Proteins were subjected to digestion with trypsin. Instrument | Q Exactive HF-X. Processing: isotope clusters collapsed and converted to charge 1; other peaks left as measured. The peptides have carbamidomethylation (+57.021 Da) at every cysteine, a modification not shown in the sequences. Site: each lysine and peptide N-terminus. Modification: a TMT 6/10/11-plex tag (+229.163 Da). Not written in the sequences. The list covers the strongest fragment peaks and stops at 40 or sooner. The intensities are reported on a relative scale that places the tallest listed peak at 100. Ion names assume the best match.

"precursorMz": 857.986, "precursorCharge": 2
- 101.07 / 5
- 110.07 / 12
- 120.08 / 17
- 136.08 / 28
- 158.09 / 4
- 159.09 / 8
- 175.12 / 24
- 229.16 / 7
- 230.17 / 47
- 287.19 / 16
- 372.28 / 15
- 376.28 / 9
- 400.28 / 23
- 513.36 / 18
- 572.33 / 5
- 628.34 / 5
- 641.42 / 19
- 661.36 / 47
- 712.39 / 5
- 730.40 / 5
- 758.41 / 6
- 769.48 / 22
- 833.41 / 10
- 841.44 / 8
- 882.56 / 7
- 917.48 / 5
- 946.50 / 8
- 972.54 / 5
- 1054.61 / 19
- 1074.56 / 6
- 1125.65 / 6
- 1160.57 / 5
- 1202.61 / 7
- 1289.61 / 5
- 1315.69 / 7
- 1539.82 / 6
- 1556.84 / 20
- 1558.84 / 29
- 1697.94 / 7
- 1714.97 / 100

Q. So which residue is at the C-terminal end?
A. It is arginine (R).

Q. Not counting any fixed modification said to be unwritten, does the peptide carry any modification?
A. Modifications to report: none.

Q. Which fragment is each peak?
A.
imm(Q) 101.07
y1-NH3 158.09
y1 175.12
whole tag 230.17
b1 287.19
a2 372.28
b2 400.28
b3 513.36
b4 641.42
y6 661.36
b5 769.48
y8 833.41
b6 882.56
y9 946.50
b8 1054.61
y10 1074.56
b9 1125.65
y11 1202.61
y12 1315.69
prec 1714.97

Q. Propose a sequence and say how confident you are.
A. GLLQQIGDALSSQR
Est. probability: 99%
Close rivals: none

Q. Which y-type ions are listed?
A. y1, y6, y8, y9, y10, y11 and y12.